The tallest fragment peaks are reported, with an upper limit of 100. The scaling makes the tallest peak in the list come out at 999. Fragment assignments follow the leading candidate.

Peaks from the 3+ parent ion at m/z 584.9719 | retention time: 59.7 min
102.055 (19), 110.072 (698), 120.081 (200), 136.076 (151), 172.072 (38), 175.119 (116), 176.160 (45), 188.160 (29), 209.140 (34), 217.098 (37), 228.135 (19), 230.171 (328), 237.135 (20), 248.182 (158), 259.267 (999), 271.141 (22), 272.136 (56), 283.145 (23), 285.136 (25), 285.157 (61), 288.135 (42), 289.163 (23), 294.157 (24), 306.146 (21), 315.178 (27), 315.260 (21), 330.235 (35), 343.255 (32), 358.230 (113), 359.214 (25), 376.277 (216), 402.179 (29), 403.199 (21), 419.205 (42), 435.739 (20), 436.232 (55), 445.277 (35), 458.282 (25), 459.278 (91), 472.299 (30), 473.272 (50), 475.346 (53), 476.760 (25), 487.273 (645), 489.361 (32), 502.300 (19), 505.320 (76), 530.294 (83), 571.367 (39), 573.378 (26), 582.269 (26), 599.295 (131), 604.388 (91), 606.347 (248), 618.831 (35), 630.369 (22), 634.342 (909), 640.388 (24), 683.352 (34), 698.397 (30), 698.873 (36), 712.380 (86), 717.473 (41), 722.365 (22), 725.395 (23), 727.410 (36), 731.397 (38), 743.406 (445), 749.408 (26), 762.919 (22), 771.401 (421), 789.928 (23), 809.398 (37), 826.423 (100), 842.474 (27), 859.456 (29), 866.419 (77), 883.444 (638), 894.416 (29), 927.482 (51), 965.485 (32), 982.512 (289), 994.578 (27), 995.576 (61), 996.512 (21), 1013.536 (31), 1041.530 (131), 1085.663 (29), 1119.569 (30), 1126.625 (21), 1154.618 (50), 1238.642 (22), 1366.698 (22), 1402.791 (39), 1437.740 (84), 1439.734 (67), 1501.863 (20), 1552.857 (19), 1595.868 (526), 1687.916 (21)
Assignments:
| m/z | ion |
|---|---|
| 175.119 | y1 |
| 289.163 | y2 |
| 436.232 | y3 |
| 599.295 | y4 |
| 712.380 | y5 |
| 826.423 | y6 |
| 883.444 | y7 |
| 982.512 | y8 |
| 1119.569 | y9 |
| 358.230 | b1 |
| 487.273 | b2 |
| 634.342 | b3 |
| 771.401 | b4 |
| 435.739 | b5^2+ |
| 1041.530 | b7 |
| 1154.618 | b8 |
| 272.136 | y2-17 |
| 419.205 | y3-17 |
| 582.269 | y4-17 |
| 809.398 | y6-17 |
| 866.419 | y7-17 |
| 965.485 | y8-17 |
| 330.235 | a1 |
| 459.278 | a2 |
| 606.347 | a3 |
| 743.406 | a4 |
| 1013.536 | a7 |
| 1126.625 | a8 |
| 172.072 | int GN |
| 209.140 | int HV-28 |
| 228.135 | int NL |
| 237.135 | int HV |
| 271.141 | int VGN |
| 285.136 | int FH |
| 285.157 | int GNL |
| 294.157 | int HVG |
| 102.055 | imm. E |
| 110.072 | imm. H |
| 120.081 | imm. F |
| 136.076 | imm. Y |
| 230.171 | tag ion |
ID: [TMT6plex]-QEFHVGNLYFNR
Confidence: near certain, 99%
Elemental formula: C78[13C]4H118N21[15N]O21
Precursor mass error: -0.4 ppm
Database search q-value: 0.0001
Protein: 1-pyrroline-5-carboxylate dehydrogenase 2 (putC, P94391)
Organism: Bacillus subtilis
Measured neutral mass: 1751.894 Da
Order not fixed by the main ion series: none

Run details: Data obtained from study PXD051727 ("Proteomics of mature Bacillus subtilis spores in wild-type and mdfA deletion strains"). Origin (species): Bacillus subtilis PY79. Sample conditions: strain: PY79; material: mature spores; extract: high pH reversed-phase peptide fraction; fraction: 5. The peptides result from digestion with trypsin. Instrument used: Orbitrap Fusion.